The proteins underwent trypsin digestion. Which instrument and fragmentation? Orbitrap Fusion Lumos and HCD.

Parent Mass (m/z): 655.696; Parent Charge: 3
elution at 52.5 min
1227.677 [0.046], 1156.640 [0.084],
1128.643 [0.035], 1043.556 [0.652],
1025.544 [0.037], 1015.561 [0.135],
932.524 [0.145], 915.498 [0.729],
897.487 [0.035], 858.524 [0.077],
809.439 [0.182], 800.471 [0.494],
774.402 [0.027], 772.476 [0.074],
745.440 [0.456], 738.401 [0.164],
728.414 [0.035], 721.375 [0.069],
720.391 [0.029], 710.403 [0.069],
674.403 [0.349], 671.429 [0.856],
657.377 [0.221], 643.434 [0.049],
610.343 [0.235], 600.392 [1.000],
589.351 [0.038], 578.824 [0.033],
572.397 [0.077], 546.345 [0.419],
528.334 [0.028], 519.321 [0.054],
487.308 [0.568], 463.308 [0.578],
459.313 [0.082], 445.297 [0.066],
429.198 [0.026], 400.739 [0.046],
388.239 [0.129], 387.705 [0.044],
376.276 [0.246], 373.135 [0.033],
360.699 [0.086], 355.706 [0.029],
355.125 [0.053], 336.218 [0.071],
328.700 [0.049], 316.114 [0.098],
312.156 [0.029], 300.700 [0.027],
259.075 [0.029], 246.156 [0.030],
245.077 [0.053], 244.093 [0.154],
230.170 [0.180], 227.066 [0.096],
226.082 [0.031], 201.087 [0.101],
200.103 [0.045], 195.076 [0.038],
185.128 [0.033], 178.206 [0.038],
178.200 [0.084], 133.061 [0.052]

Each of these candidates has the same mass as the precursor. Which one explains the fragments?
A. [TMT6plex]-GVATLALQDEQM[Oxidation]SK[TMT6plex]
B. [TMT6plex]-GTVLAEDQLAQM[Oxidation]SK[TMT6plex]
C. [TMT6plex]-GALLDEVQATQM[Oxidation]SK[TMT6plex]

Best fit: B

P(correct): 99%
Annotation: internal-LA 185.128 | internal-AQ 200.103 | internal-AE 201.087 | internal-ED-H2O 227.066 | whole tag 230.170 | internal-DQ 244.093 | internal-ED 245.077 | internal-AED 316.114 | internal-EDQ-H2O 355.125 | y4-H2O++ 360.699 | internal-EDQ 373.135 | y1+ 376.276 | b2+ 388.239 | internal-LAED 429.198 | y2-H2O+ 445.297 | a3+ 459.313 | y2+ 463.308 | b3+ 487.308 | y3-CH4SO+ 546.345 | a4+ 572.397 | b4+ 600.392 | y3+ 610.343 | a5+ 643.434 | b5+ 671.429 | y4-CH4SO+ 674.403 | y4-H2O+ 720.391 | y4-NH3+ 721.375 | y4+ 738.401 | y5-CH4SO+ 745.440 | a6+ 772.476 | b6+ 800.471 | y5+ 809.439 | y6-CH4SO+ 858.524 | b7-H2O+ 897.487 | b7+ 915.498 | a8+ 1015.561 | b8-H2O+ 1025.544 | b8+ 1043.556 | a9+ 1128.643 | b9+ 1156.640 | b10+ 1227.677